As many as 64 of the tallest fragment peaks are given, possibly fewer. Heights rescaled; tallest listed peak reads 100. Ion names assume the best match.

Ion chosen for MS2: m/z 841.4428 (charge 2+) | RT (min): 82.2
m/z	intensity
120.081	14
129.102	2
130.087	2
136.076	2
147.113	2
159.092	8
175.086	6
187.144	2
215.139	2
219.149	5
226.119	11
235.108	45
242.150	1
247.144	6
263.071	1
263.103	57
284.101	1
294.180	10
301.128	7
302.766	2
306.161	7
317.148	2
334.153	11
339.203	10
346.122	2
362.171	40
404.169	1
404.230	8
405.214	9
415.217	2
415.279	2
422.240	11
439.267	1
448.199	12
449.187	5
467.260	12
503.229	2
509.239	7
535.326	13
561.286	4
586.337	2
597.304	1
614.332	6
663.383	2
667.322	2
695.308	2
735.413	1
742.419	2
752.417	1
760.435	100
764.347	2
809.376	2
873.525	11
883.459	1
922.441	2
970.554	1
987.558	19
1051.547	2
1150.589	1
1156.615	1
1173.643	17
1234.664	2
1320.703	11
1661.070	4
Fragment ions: imm(F) = 120.081, y1-H2O = 129.102, y1-NH3 = 130.087, y1 = 147.113, imm(W) = 159.092, int(FV-CO) = 219.149, int(PQ) = 226.119, a2 = 235.108, int(QI) = 242.150, int(FV) = 247.144, b2 = 263.103, y2 = 294.180, int(WN) = 301.128, int(FW-CO) = 306.161, int(FW) = 334.153, int(IPQ) = 339.203, b3 = 362.171, y3-H2O = 404.230, y3-NH3 = 405.214, y3 = 422.240, int(FWN) = 448.199, int(PQIQ) = 467.260, b4 = 509.239, y4 = 535.326, int(FWNI) = 561.286, int(PQIQF) = 614.332, y5 = 663.383, y6 = 760.435, y7 = 873.525, b7 = 922.441, y8 = 987.558, y9-NH3 = 1156.615, y9 = 1173.643, y10 = 1320.703
Candidates, best first:
- DFVFWNIPQIQFK (prob. 99%)
PTMs: none
Elemental formula: C84H116N18O19
Precursor mass error: +2.8 ppm
Bond coverage: 11 of 12
Organism: Drosophila melanogaster
Neutral mass: 1680.871 Da

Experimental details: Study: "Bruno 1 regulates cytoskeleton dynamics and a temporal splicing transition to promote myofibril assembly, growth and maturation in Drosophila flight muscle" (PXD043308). Species of origin: Drosophila melanogaster. Sample details: material: flight muscle. Peptides were generated by digestion with trypsin. The measurements used Q Exactive HF as the mass spectrometer and HCD for fragmentation.